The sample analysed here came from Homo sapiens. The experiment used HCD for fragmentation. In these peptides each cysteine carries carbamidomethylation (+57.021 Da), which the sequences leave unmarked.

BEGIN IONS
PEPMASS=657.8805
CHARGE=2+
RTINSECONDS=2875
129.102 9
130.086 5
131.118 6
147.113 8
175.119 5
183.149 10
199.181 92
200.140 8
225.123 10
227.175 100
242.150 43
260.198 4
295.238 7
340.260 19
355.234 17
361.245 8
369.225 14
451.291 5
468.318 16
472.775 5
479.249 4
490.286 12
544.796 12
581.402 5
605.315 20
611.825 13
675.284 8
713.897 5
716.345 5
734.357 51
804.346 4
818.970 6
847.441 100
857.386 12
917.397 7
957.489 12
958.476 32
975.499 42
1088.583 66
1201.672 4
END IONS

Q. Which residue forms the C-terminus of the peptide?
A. Residue: lysine (K).

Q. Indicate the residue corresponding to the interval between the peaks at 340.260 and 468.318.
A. Between the peaks lies a gap of 128.058, matching glutamine (Q), for which the residue mass is 128.059.

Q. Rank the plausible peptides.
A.
1. LLLQLEDETLK (near certain)

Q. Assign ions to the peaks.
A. 129.102 [y1-H2O]; 130.086 [y1-NH3]; 147.113 [y1]; 199.181 [a2]; 227.175 [b2]; 242.150 [internal LQ]; 260.198 [y2]; 340.260 [b3]; 355.234 [internal LLQ]; 361.245 [y3]; 451.291 [b4-NH3]; 468.318 [b4]; 479.249 [y8-H2O++]; 490.286 [y4]; 544.796 [y9++]; 581.402 [b5]; 605.315 [y5]; 716.345 [y6-H2O]; 734.357 [y6]; 847.441 [y7]; 957.489 [y8-H2O]; 958.476 [y8-NH3]; 975.499 [y8]; 1088.583 [y9]; 1201.672 [y10]

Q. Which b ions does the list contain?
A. b2, b3, b4 and b5.